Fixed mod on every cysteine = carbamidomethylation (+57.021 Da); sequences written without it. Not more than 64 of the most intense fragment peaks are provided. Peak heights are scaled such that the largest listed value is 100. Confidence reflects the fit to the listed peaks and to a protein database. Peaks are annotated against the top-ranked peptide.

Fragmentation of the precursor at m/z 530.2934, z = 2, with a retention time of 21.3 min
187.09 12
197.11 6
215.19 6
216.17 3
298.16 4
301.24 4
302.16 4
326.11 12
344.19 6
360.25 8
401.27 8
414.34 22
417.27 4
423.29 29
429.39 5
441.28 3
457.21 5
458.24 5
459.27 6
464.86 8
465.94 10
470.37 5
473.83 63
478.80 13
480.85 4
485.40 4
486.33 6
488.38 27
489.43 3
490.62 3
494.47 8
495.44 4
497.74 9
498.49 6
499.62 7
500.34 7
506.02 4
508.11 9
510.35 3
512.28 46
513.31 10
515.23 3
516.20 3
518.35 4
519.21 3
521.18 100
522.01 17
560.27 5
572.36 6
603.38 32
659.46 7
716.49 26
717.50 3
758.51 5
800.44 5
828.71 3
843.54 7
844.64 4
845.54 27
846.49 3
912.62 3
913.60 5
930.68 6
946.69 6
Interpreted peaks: [(360.25, "y3 +QGR"), (488.38, "y4 +K"), (603.38, "y5 +D"), (716.49, "y6 +I"), (845.54, "y7 +E"), (423.29, "y7^2"), (473.83, "y8^2 +T"), (344.19, "b3 +ITE"), (572.36, "b5 +ID"), (470.37, "y4-H2O"), (414.34, "y7-H2O^2"), (464.86, "y8-H2O^2"), (197.11, "b2-H2O"), (326.11, "b3-H2O"), (187.09, "a2"), (429.39, "a4"), (521.18, "p-H2O^2"), (489.43, "y4 iso1"), (717.50, "y6 iso1"), (846.49, "y7 iso1")]
Suggested sequence: ITEIDKQGR
Estimated probability: 99%
Theoretical neutral mass: 1058.5720 Da | Precursor mass error: +0.2 ppm | Explained intensity: 58% | Bonds covered: 6 of 8 | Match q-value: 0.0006 | Source protein: Polyribonucleotide nucleotidyltransferase (pnp, A6QGH3) | Residues: 680-688 | Observed mass: 1058.572 Da

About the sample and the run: Organism(s): Staphylococcus aureus subsp. aureus str. Newman. Enzymatic digestion was performed using trypsin. The method of fragmentation was CID. Fragments were measured at unit resolution, so match them within 0.5 m/z.